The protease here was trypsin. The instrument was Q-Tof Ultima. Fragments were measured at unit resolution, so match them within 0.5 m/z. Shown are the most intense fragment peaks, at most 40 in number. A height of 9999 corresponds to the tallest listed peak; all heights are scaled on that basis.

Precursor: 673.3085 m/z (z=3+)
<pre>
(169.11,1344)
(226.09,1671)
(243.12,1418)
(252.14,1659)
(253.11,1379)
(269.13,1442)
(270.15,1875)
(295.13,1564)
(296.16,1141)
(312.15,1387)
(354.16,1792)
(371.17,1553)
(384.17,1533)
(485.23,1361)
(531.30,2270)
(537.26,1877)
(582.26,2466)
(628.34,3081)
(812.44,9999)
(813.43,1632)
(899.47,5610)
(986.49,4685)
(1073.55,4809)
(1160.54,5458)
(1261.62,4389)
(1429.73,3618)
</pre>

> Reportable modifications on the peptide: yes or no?
No.

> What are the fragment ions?
169.11 b2-NH3 | 226.09 b3-NH3 | 243.12 b3 | 295.13 y2-NH3 or b7++ | 312.15 y2 | 384.17 b5-NH3 | 537.26 y10++ | 628.34 y5 | 812.44 y7 | 813.43 y7 M+1 | 899.47 y8 | 986.49 y9 | 1073.55 y10 | 1160.54 y11 | 1261.62 y12 | 1429.73 y14

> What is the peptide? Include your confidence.
#1 ANGASSTPATSSSSPSSQTHR, almost certain

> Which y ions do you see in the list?
y2, y5, y7, y8, y9, y10, y11, y12 and y14.